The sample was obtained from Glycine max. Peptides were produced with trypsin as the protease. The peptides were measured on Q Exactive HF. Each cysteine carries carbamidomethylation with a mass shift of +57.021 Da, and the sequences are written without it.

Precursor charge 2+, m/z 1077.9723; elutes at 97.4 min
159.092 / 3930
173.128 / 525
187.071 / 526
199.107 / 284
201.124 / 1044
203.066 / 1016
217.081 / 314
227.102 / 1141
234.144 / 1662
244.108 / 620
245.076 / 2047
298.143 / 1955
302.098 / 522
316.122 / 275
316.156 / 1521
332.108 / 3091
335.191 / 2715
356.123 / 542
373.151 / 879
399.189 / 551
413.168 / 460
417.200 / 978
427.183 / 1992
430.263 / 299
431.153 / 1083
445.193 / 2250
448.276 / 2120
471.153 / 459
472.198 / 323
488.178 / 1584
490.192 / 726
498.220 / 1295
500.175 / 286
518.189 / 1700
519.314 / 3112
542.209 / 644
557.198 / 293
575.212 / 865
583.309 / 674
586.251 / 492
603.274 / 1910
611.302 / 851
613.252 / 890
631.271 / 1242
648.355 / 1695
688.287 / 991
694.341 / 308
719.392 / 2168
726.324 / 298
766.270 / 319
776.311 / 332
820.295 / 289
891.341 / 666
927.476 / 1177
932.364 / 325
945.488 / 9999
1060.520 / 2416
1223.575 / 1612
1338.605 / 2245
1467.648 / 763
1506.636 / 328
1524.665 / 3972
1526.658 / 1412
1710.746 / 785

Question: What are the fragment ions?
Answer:
- 234.144: y2+
- 335.191: y3+
- 448.276: y4+
- 519.314: y5+
- 648.355: y6+
- 719.392: y7+
- 945.488: y9+
- 1060.520: y10+
- 1223.575: y11+
- 1338.605: y12+
- 1467.648: y13+
- 1524.665: y14+
- 1710.746: y15+
- 201.124: b2+
- 445.193: b4+
- 631.271: b5+
- 688.287: b6+
- 932.364: b8+
- 430.263: y4-H2O+
- 927.476: y9-H2O+
- 298.143: b3-H2O+
- 427.183: b4-H2O+
- 173.128: a2+
- 417.200: a4+
- 603.274: a5+
- 187.071: int(GE)
- 199.107: int(PE-CO)
- 203.066: int(SD)
- 217.081: int(DE-CO)
- 227.102: int(PE)
- 244.108: int(WG)
- 245.076: int(DE)
- 302.098: int(GED)
- 332.108: int(SDE)
- 373.151: int(EWG)
- 413.168: int(DPEA)
- 431.153: int(DEW)
- 488.178: int(DEWG)
- 498.220: int(PEAEA)
- 518.189: int(SDEW)
- 611.302: int(PEAEAL)
- 159.092: W immonium

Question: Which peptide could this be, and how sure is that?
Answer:
1. ISDEWGEDYDPEAEALTSK (confidence 99%)

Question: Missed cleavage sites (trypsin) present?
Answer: None were missed.

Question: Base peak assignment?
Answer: The ion y9+ accounts for m/z 945.488: the last 9 residues (PEAEALTSK), charge 1+.